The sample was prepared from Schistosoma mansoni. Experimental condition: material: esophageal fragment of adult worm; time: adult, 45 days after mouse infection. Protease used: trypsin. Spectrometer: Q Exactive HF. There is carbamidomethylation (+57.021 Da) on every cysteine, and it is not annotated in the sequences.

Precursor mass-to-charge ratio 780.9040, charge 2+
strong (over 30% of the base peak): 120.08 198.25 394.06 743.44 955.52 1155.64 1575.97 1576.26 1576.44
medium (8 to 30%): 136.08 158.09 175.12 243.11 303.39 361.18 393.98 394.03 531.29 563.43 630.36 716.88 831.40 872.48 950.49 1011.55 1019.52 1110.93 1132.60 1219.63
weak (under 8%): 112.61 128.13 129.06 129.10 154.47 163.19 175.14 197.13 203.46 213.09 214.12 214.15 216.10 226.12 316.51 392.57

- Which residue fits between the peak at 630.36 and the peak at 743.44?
  The match is leucine or isoleucine (L/I): gap 113.08, residue mass 113.08.

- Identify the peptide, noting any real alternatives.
  VNQSLM(ox)ELVAVGER
ID confidence: 99%

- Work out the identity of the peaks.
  [(175.12, "y1"), (361.18, "y3"), (531.29, "y5"), (630.36, "y6"), (743.44, "y7"), (872.48, "y8"), (1019.52, "y9"), (1132.60, "y10"), (1219.63, "y11"), (214.12, "b2"), (158.09, "y1-17"), (955.52, "y9-64"), (1155.64, "y11-64")]

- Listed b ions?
  b2.

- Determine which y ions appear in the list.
  y1, y3, y5, y6, y7, y8, y9, y10 and y11.